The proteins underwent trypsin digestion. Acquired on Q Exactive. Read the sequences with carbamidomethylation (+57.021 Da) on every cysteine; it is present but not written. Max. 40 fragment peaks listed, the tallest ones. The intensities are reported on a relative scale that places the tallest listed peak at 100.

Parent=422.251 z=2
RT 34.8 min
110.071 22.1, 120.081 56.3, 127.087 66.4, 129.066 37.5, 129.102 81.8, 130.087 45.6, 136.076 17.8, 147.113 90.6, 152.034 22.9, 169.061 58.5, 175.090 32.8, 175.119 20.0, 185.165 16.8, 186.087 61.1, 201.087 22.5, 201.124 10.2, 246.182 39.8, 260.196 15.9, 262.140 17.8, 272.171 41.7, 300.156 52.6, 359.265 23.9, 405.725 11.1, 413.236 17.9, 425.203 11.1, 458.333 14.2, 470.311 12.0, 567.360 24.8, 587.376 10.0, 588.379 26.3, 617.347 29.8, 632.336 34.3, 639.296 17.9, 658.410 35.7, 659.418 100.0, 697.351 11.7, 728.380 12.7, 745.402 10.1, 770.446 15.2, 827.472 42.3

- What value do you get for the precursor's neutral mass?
  The value is 842.487 Da, the product of (m/z − 1.00728) and 2.

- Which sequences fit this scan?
  GQAEVLVK
Estimated probability: 99%
Alternative assignments: none in contention

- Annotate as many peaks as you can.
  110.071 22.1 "none", 120.081 56.3 "none", 127.087 66.4 "none", 129.066 37.5 "none", 129.102 81.8 "y1-H2O+", 130.087 45.6 "y1-NH3+", 136.076 17.8 "none", 147.113 90.6 "y1+", 152.034 22.9 "none", 169.061 58.5 "b2-NH3+", 175.090 32.8 "none", 175.119 20.0 "none", 185.165 16.8 "none", 186.087 61.1 "b2+", 201.087 22.5 "none", 201.124 10.2 "none", 246.182 39.8 "y2+", 260.196 15.9 "none", 262.140 17.8 "none", 272.171 41.7 "none", 300.156 52.6 "int AEV", 359.265 23.9 "y3+", 405.725 11.1 "none", 413.236 17.9 "none", 425.203 11.1 "none", 458.333 14.2 "y4+", 470.311 12.0 "none", 567.360 24.8 "none", 587.376 10.0 "y5+", 588.379 26.3 "none", 617.347 29.8 "none", 632.336 34.3 "none", 639.296 17.9 "none", 658.410 35.7 "y6+", 659.418 100.0 "none", 697.351 11.7 "none", 728.380 12.7 "none", 745.402 10.1 "none", 770.446 15.2 "none", 827.472 42.3 "none"

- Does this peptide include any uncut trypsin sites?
  No missed sites.